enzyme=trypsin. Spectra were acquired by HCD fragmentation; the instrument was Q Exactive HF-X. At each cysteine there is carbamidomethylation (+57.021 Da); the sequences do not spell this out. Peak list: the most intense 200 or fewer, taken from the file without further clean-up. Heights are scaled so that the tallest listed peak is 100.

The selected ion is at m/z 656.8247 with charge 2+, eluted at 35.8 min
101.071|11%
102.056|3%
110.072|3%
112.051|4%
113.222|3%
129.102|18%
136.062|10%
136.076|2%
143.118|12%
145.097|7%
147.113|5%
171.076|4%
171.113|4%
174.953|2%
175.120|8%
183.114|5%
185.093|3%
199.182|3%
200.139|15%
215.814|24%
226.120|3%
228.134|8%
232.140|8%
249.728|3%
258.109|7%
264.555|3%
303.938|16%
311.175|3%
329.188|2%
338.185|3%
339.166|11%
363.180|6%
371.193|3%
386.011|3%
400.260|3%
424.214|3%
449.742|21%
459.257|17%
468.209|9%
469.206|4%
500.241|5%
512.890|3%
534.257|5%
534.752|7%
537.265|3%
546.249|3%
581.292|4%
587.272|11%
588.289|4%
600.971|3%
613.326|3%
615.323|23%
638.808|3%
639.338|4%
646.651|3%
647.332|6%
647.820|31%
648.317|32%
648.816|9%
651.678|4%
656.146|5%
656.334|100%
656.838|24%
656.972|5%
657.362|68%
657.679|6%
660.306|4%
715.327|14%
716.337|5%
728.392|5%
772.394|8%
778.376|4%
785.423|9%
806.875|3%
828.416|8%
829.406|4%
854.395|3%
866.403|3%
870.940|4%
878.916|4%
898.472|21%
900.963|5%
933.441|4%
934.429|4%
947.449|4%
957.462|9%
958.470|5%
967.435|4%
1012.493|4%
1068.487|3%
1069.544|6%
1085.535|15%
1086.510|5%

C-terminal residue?
R, arginine.

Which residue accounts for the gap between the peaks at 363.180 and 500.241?
Observed difference: 137.061. Matching residue: histidine (H). Residue mass: 137.059.

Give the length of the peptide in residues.
Peptide length = 11 residues.

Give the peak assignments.
175.120 y1+, 232.140 y2+, 363.180 y3+, 500.241 y4+, 587.272 y5+, 715.327 y6+, 828.416 y7+, 957.462 y8+, 228.134 b2+, 1068.487 y9-NH3+, 534.257 y9-H2O++, 534.752 y9-NH3++, 338.185 b3-H2O+, 339.166 b3-NH3+, 468.209 b4-NH3+, 581.292 b5-NH3+, 933.441 b8-NH3+, 101.071 a1+, 200.139 a2+, 647.820 p-H2O++, 648.317 p-NH3++, 371.193 internal QEI, 102.056 immonium E, 110.072 immonium H, 648.816 p-NH3++ isotope, 716.337 y6+ isotope, 958.470 y8+ isotope

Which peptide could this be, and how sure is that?
QVQEIQSHMGR
Posterior probability: 0.99
Other possibilities: none

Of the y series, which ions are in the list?
y1, y2, y3, y4, y5, y6, y7 and y8.

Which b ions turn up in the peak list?
b2.

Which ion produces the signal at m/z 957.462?
m/z 957.462 is y8+: the last 8 residues (EIQSHMGR), charge 1+.